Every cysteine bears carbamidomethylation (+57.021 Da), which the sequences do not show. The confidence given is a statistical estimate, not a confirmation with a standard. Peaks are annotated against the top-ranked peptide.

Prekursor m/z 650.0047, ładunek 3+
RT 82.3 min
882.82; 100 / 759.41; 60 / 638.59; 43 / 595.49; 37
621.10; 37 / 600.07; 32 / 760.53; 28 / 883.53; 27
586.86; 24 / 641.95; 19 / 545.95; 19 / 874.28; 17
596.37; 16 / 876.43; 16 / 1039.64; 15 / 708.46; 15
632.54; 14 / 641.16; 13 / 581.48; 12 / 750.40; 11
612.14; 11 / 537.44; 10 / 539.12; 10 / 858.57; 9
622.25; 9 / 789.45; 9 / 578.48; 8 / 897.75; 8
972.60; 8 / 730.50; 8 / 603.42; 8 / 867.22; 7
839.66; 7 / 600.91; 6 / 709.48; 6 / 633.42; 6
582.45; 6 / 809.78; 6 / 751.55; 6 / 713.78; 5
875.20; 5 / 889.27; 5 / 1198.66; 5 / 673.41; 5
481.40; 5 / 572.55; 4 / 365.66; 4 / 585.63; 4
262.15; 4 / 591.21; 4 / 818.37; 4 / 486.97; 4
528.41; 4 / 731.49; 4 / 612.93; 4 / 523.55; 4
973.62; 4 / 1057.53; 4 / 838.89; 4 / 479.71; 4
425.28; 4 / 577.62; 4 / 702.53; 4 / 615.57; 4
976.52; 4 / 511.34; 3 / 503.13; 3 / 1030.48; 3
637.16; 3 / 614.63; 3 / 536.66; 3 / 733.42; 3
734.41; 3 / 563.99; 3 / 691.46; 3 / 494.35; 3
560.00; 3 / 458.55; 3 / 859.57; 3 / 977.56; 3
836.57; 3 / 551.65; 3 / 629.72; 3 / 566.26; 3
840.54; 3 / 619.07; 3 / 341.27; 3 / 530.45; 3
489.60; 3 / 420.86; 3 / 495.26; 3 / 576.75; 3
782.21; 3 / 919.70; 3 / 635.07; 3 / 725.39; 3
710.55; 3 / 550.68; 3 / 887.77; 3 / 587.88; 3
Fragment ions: y4 481.40; y6 +YD 759.41; y7 +V 858.57; y8 +N 972.60; y10 +PE 1198.66; y10^2 600.07; y15^2 882.82; b7 750.40; b9 +PE 976.52; b10^2 +N 545.95; b11^2 +V 595.49; y5-18 578.48; b7 iso1 751.55; y6 iso1 760.53; y7 iso1 859.57; y8 iso1 973.62
Plausible peptides:
1. ALSNNHIPENVYDNLVK[Label:13C(6)15N(2)] (0.99)
Modifications: a heavy SILAC label on K17
Elemental formula: C79[13C]6H134N22[15N]2O28
Theoretical neutral mass: 1946.9941 Da
Precursor mass error: -1.0 ppm
Share of listed intensity explained: 37%
Bond coverage: 6 of 16
Protein's organism: Staphylococcus aureus
Residues the ladder does not order: A1-L2, S3-I7, P8-E9, Y12-D13, N14-K17

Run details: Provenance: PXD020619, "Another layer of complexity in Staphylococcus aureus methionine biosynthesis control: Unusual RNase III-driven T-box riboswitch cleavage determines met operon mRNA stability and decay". Sample species: Staphylococcus aureus subsp. aureus str. Newman. Enzyme: trypsin. The peptide ions were fragmented by CID. The fragment scans are low resolution (about ±0.5 m/z).